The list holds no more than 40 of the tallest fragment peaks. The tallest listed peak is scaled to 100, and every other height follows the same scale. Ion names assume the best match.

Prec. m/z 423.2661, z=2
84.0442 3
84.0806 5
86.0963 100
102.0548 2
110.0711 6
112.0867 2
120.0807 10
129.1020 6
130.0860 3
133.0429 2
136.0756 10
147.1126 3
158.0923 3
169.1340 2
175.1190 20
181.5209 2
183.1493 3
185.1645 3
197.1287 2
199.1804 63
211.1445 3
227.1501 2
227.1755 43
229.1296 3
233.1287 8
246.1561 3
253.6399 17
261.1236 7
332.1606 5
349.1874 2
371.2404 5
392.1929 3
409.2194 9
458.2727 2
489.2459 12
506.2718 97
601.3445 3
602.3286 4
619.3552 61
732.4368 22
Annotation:
175.1190,y1 +R
246.1561,y2 +A
409.2194,y3 +Y
506.2718,y4 +P
253.6399,y4++
619.3552,y5 +L
732.4368,y6 +L
227.1755,b2 +IL
158.0923,y1-NH3
229.1296,y2-NH3
392.1929,y3-NH3
489.2459,y4-NH3
602.3286,y5-NH3
199.1804,a2
183.1493,internal LP-CO
211.1445,internal LP
233.1287,internal PY-CO
261.1236,internal PY
332.1606,internal PYA
86.0963,imm. L/I
112.0867,imm. R-NH3
136.0756,imm. Y
Candidate: ILLPYAR
Probability: 99%
Precursor error: +0.7 ppm | Bonds covered: 6 of 6 | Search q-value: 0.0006 | From protein: Transmembrane protein (TGME49_272370, S8F1T1) | Observed mass: 844.518 Da | Order taken from the database: none

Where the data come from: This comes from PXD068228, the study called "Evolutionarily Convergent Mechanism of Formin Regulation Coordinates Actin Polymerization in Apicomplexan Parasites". Organism of origin: Toxoplasma gondii ME49. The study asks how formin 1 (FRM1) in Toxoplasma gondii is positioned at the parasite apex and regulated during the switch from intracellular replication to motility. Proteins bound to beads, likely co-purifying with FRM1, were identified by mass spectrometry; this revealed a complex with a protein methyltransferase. The sample: strain: ME49; extract: in-gel tryptic digest. Proteins were subjected to digestion with trypsin. Instrument of acquisition: Orbitrap Eclipse.